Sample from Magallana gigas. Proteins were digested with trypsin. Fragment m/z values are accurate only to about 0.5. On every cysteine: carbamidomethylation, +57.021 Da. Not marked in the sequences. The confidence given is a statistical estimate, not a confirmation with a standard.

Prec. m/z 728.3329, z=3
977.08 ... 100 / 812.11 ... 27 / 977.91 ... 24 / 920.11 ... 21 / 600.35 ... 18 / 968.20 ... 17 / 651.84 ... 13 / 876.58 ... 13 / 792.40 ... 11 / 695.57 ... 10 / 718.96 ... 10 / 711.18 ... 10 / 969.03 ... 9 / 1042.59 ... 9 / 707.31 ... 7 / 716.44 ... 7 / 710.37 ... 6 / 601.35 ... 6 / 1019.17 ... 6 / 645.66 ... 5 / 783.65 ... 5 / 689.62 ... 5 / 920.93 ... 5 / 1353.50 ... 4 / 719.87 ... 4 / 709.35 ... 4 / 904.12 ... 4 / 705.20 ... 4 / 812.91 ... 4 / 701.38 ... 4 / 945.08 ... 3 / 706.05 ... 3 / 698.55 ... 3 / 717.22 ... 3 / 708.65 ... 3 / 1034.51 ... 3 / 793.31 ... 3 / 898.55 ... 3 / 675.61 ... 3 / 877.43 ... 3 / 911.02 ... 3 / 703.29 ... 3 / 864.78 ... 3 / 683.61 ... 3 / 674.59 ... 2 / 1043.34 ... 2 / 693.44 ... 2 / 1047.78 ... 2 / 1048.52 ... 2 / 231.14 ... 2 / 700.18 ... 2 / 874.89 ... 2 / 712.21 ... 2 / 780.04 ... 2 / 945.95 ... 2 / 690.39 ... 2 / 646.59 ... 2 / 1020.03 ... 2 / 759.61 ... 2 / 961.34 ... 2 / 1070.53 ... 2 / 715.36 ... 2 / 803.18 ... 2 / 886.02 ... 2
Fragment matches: {"b(2)": 231.14, "y(5)": 600.35, "y(5) isotope": 601.35, "y(17)(3+)": 651.84, "y(18)(3+)": 695.57, "y(6)": 715.36, "y(12)(2+)": 718.96, "b(14)(2+)": 792.40, "y(14)(2+)": 812.11, "y(15)(2+)": 876.58, "y(16)(2+)": 920.11, "y(17)-18(2+)": 968.20, "y(17)(2+)": 977.08, "b(18)(2+)": 1019.17, "y(18)(2+)": 1042.59}
Best hit: VMNSEGEM[+15.9949]TEKSEDPKIDK (confident)
Calculated mass: 2181.9770 Da
Cleavages seen: 9 of 18
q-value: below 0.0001
Order taken from the database: G6-E7, M8-E13, P15-D18